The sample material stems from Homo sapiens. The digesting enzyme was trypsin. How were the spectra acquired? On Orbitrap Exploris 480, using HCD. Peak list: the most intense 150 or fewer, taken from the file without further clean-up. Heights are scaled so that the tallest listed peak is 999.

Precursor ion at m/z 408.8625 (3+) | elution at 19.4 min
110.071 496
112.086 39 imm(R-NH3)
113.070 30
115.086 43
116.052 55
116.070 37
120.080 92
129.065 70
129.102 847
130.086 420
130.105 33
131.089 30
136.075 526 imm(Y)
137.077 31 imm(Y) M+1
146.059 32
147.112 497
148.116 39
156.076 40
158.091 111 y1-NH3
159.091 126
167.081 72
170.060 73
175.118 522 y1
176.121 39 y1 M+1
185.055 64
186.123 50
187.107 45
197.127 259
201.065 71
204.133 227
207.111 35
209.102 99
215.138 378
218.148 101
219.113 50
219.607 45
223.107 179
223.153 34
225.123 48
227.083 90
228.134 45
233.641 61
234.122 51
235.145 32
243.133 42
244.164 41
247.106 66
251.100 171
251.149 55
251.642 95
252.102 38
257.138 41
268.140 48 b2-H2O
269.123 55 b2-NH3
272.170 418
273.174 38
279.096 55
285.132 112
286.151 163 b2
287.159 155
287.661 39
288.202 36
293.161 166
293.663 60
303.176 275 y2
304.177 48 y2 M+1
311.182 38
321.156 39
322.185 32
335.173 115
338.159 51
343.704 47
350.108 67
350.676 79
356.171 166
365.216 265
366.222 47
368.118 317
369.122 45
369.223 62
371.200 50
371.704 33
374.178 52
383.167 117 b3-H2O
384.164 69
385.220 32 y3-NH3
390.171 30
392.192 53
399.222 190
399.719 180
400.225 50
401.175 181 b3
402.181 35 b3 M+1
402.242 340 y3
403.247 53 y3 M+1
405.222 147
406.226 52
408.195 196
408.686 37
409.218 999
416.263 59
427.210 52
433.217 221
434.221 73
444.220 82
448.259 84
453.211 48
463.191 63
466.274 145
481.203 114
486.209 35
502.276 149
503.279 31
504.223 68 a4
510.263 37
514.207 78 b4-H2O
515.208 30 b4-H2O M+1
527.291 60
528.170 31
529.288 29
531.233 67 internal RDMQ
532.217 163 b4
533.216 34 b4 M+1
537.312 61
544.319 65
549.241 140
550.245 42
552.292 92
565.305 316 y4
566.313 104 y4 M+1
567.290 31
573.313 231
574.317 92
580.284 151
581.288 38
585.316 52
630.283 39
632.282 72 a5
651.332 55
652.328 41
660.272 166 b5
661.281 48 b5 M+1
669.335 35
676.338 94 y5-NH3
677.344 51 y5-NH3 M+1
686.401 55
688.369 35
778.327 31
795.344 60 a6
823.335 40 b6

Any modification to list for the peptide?
None to report.

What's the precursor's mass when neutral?
Neutral mass: 1223.566 Da; formula: (m/z − 1.00728) × 3.

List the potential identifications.
ERDMQYVQR (confidence 99%)

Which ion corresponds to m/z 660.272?
The m/z 660.272 peak is b5, meaning the first 5 residues (ERDMQ), charge 1+.

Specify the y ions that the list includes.
y1, y2, y3 and y4.